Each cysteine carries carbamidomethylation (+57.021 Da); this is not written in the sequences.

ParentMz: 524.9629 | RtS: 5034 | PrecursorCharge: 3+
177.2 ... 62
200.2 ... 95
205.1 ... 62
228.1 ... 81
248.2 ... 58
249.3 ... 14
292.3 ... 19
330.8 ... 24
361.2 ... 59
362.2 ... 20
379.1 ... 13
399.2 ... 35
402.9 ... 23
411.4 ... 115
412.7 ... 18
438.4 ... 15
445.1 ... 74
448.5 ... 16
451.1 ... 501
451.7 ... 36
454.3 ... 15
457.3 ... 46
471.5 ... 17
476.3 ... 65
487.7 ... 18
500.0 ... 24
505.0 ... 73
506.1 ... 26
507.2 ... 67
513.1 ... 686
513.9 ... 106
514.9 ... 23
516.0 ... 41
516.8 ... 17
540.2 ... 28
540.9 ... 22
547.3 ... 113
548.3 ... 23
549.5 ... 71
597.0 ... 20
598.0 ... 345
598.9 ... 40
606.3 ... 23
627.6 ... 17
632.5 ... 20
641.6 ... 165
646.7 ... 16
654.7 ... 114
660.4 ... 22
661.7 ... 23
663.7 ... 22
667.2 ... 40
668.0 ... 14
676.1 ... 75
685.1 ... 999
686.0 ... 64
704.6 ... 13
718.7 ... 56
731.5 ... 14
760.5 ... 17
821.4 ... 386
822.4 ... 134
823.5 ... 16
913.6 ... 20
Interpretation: GFSSPRPLAIALDTK, probability 0.99
Chemical formula: C71H117N19O21
Precursor error: -0.2 ppm
Identified fragments: 177.2 a2 | 205.1 b2 | 248.2 y2 | 330.8 y6(2+) | 361.2 b4-H2O | 362.2 b4-H2O M+1 | 547.3 y5 | 548.3 y5 M+1 | 598.0 y11(2+) | 641.6 y12(2+) | 654.7 b13-H2O(2+) | 660.4 y6 | 685.1 y13(2+) | 913.6 b9

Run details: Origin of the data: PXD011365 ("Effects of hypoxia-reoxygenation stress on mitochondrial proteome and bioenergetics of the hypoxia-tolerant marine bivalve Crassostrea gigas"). Species sampled: Magallana gigas. The sample: material: gill mitochondria; extract: phosphoprotein-enriched mitochondrial proteins. The digestion used trypsin. Fragmentation by CID. MS2 resolution: low (0.5 m/z tolerance).